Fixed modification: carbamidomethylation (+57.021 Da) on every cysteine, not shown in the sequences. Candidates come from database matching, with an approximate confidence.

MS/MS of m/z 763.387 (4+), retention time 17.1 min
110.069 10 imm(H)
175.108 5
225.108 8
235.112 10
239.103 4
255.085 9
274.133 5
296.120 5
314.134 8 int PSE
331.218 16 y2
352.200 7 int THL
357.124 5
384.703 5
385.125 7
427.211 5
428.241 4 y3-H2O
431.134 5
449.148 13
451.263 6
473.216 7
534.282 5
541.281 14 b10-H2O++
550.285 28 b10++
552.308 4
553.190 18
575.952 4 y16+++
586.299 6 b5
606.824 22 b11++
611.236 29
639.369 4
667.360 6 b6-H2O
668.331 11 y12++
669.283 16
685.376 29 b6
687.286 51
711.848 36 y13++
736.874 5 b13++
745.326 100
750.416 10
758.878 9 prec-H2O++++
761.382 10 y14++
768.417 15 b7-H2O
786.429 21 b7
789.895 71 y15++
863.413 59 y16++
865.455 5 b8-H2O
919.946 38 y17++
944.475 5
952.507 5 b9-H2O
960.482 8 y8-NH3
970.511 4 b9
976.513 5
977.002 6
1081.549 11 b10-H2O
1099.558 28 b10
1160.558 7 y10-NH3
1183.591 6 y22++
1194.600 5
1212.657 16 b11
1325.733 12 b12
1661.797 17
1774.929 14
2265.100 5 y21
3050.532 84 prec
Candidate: HPTHLVTPSEILM[Oxidation]GVSSAEASITTEDRR
How sure: fairly high, 90%
Molecular formula: C128H212N38O46S
Calculated monoisotopic mass: 3049.5139 Da
Bonds covered: 12 of 27
Residues the ladder does not order: H1-L5, P8-S9, S17-D26

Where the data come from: Sample from Arabidopsis thaliana. The sample: material: seedlings, GFP immunoprecipitate; extract: anti-GFP co-immunoprecipitation. The proteins underwent trypsin digestion. The spectra were recorded on TripleTOF 5600.